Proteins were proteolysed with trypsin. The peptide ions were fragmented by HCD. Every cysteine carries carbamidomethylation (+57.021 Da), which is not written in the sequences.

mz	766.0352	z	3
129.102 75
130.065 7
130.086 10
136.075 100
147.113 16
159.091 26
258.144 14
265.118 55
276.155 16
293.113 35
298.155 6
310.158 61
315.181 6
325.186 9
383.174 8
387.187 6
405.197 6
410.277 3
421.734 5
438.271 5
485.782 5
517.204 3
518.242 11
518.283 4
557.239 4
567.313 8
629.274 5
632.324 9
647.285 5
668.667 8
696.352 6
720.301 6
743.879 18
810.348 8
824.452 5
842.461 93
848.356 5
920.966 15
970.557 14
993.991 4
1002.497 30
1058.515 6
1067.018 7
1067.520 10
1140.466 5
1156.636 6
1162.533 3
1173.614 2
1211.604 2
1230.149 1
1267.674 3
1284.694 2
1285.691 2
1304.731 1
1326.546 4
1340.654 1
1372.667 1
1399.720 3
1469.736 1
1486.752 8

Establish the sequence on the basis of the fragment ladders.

Given a precursor m/z of 766.0352 and a charge of 3+, the neutral mass equals 2295.084 Da.

y ladder (C-terminus first), start = water + proton (19.018):
y1 147.113: +128.095 = K
y2 276.155: +129.042 = E
y3 405.197: +129.042 = E
y4 518.283: +113.086 = L/I
y5 632.324: +114.041 = N
y7 842.461: +210.137 = possibly L/I + P (order not shown)
y8 970.557: +128.096 = K
y9 1156.636: +186.079 = W
y10 1284.694: +128.058 = Q
y11 1399.720: +115.026 = D
y12 1486.752: +87.032 = S
How far from the last y ion to MH+? 809.34 = an unassigned stretch

The b series goes from the N-terminus, and its starting value is a proton (1.007):
b2 293.113: +292.106 = possibly E + Y (order not shown)
b? 810.348: +517.235 = an unassigned stretch
b? 1140.466: +330.118 = an unassigned stretch
b? 1326.546: +186.080 = W

Sequence with mass gaps: [292.106][517.235]SDQWK[210.137]NLEEK. I and L are not distinguished.

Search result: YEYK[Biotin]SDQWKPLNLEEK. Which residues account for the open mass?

The gap of 292.106 is YE, calculated 292.106.
The gap of 517.235 is YK[Biotin], calculated 517.236.
The gap of 210.137 is PL, calculated 210.137.
Whole peptide: calculated 2295.088 Da, measured 2295.084.

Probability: 0.90
Matched peaks: 129.102 [y_1-H2O], 130.086 [y_1-NH3], 136.075 [immonium Y], 147.113 [y_1], 159.091 [immonium W], 258.144 [y_2-H2O], 265.118 [a_2], 276.155 [y_2], 293.113 [b_2], 315.181 [int. WK], 325.186 [int. PLN], 387.187 [y_3-H2O], 405.197 [y_3], 421.734 [y_7++], 438.271 [int. PLNL], 485.782 [y_8++], 517.204 [int. SDQW], 518.242 [int. YK[Biotin]], 518.283 [y_4], 557.239 [int. K[Biotin]SD], 567.313 [int. PLNLE], 629.274 [int. EYK[Biotin]-H2O], 632.324 [y_5], 647.285 [int. EYK[Biotin]], 668.667 [y_14+++], 696.352 [int. PLNLEE], 720.301 [int. YK[Biotin]SD], 743.879 [y_12++], 810.348 [b_4], 824.452 [y_7-H2O], 842.461 [y_7], 920.966 [y_13++], 970.557 [y_8], 993.991 [y_14-NH3++], 1002.497 [y_14++], 1058.515 [y_15-NH3++], 1067.018 [y_15++], 1067.520 [y_15++ 13C], 1140.466 [b_7], 1156.636 [y_9], 1267.674 [y_10-NH3], 1284.694 [y_10], 1285.691 [y_10 13C], 1326.546 [b_8], 1399.720 [y_11], 1469.736 [y_12-NH3], 1486.752 [y_12]